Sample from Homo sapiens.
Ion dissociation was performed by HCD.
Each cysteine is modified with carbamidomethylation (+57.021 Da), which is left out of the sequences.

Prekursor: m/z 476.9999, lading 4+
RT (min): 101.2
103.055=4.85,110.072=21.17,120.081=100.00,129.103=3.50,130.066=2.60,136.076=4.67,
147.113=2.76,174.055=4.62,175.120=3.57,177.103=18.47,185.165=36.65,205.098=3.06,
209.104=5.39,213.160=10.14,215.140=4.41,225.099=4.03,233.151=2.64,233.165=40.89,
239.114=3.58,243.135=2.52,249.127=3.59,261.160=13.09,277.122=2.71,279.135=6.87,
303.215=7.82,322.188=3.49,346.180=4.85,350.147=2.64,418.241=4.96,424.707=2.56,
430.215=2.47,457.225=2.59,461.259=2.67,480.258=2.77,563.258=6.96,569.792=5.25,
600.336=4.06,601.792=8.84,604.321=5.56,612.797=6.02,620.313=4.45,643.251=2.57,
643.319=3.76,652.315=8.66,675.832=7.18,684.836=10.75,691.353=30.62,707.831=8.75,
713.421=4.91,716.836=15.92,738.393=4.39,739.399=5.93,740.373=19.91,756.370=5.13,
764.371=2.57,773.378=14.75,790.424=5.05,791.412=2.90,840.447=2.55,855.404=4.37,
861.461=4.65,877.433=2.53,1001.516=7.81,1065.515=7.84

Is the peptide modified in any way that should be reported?
Yes, modified as follows: oxidation on M9.

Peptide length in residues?
It contains 16 residues.

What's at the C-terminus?
K, that is, lysine.

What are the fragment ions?
y1 147.11, y2 303.22, y3 418.24, y4 604.32, y5 691.35, y5^2+ 346.18, y6 790.42, y7 861.46, y9 1065.52, y10^2+ 601.79, y11^2+ 652.32, y12^2+ 716.84, y13^2+ 773.38, b2 261.16, y1-H2O 129.10, y9-CH4SO 1001.52, y10-CH4SO^2+ 569.79, y11-CH4SO^2+ 620.31, y12-CH4SO^2+ 684.84, y12-H2O^2+ 707.83, y13-H2O^2+ 764.37, a2 233.17, internal LV-CO 185.17, internal LV 213.16, internal IE-CO 215.14, internal TH 239.11, internal IE 243.14, imm H 110.07, imm F 120.08

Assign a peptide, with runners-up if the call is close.
FLVIETHGM(ox)AVSWDRK
Reliability: 0.99

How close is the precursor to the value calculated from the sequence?
The m/z should be 476.9976 in theory, so the error is +4.7 ppm.

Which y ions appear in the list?
y1, y2, y3, y4, y5, y6, y7, y9, y10, y11, y12 and y13.

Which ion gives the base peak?
The ion at m/z 120.081 is imm F, corresponding to the immonium ion of phenylalanine.